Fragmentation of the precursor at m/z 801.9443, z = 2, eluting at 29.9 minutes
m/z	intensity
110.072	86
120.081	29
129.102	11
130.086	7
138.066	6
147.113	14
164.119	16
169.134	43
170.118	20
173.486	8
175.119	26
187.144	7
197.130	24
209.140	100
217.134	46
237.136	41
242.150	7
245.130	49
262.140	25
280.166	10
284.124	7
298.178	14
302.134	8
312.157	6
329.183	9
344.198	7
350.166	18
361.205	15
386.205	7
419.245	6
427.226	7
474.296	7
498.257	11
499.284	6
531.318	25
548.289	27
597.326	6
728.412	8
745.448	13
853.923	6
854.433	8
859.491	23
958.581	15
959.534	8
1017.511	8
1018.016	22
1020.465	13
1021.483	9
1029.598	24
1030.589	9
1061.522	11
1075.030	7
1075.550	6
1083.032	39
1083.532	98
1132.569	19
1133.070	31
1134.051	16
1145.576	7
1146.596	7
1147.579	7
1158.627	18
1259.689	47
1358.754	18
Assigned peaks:
  245.130 b2
  1259.689 y11
  217.134 a2
  120.081 immonium F
  262.140 y2
  531.318 y5
  1029.598 y9
  859.491 y7
  1158.627 y10
  1358.754 y12
  361.205 y3
  147.113 y1
  298.178 int(PVT)
  745.448 y6
  129.102 y1-H2O
  498.257 int(PVTEA)
  280.166 int(PVT-H2O)
  302.134 int(TEA)
  728.412 y13++
  386.205 int(NK[+86.0368]G)
  344.198 b3
  284.124 int(TEA-H2O)
  130.086 y1-NH3
  474.296 y4
  597.326 int(PVTEAV)
Best candidate: FPVTEAVNK[+86.0368]GLVDK
How sure: probable, 90%
Alternatives: -
Chemical formula: C73H119N17O23 | Monoisotopic mass: 1601.8665 Da | Matched intensity: 36% | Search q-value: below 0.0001 | Measured neutral mass: 1601.874 Da

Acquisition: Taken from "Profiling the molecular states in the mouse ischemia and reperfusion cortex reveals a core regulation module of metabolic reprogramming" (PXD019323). Sample source (organism): Mus musculus. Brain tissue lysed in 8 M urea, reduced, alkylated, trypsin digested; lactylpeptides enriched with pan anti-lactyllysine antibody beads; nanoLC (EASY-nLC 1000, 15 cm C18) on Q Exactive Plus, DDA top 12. The digestion used trypsin. Spectra from Q Exactive Plus, fragmentation method HCD.